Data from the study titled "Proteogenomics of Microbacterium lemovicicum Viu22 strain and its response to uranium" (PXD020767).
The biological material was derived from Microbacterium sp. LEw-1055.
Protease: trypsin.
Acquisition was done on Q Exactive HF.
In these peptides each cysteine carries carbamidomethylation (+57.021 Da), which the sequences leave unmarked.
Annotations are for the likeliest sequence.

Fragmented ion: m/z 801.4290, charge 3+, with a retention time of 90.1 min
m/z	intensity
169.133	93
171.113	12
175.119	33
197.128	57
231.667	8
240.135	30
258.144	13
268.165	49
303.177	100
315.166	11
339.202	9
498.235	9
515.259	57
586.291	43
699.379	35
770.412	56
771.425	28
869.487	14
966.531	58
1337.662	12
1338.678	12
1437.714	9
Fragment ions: 175.119 is y1, 303.177 is y3, 515.259 is y5, 586.291 is y6, 699.379 is y7, 770.412 is y8, 869.487 is y9, 966.531 is y10, 171.113 is b2, 258.144 is b3, 1337.662 is b13, 498.235 is y5-NH3, 240.135 is b3-H2O, 339.202 is b4-H2O, 169.133 is int. VP-CO, 197.128 is int. VP, 268.165 is int. PVA, 315.166 is int. GSVA
Proposed peptide: LGSVAQELLHSSDVPVALAPDGAR (strong, 90%)
Modified residues: none
Formula: C104H172N30O35
Theoretical neutral mass: 2401.2601 Da
Share of listed intensity explained: 92%
Cleavages seen: 11 of 23
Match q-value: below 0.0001
Observed mass: 2401.265 Da
Residues whose order the peaks leave open: L1-G2, V4-D13, P20-D21, G22-A23